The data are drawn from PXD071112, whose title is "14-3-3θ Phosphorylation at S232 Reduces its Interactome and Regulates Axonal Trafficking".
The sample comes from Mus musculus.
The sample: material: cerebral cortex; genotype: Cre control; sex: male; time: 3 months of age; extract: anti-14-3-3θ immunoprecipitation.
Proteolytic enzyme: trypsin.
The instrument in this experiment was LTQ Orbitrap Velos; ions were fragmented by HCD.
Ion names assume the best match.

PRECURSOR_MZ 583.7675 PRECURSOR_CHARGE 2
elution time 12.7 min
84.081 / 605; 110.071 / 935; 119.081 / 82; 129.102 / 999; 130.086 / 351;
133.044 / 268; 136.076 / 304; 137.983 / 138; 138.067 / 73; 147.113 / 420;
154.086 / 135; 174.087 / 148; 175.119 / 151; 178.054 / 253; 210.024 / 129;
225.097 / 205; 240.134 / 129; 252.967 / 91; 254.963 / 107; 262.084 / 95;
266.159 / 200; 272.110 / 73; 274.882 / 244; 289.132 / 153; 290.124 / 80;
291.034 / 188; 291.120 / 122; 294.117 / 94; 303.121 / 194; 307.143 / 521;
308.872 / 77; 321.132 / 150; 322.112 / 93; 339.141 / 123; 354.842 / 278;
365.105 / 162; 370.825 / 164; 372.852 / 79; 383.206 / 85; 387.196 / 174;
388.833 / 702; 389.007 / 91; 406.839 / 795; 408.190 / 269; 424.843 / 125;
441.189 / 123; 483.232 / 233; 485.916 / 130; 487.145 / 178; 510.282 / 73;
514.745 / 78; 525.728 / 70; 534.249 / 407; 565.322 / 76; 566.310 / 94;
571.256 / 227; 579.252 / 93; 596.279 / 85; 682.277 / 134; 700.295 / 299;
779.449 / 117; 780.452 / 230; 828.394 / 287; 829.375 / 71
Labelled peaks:
y1-H2O 129.102
imm H 110.071
imm K-NH3 84.081
y2 307.143
y1 147.113
y1-NH3 130.086
imm Y 136.076
y5 700.295
y6 828.394
y3 408.190
imm C(cam) 133.044
y7^2 483.232
y4 571.256
y2-H2O 289.132
b3-H2O 321.132
a2 174.087
b3 339.141
b5-NH3 579.252
b3-NH3 322.112
b5 596.279
What it could be:
#1 NSHKEYTC(+57.02)K (99%)
Modified residues: carbamidomethylation on C8 | Elemental formula: C48H75N15O17S | Calculated mass: 1165.5186 Da | Error: +1.6 ppm | Cleavages seen: 7 of 8 | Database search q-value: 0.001 | Cleavage: one end was not made by the enzyme | Residues the ladder does not order: N1-S2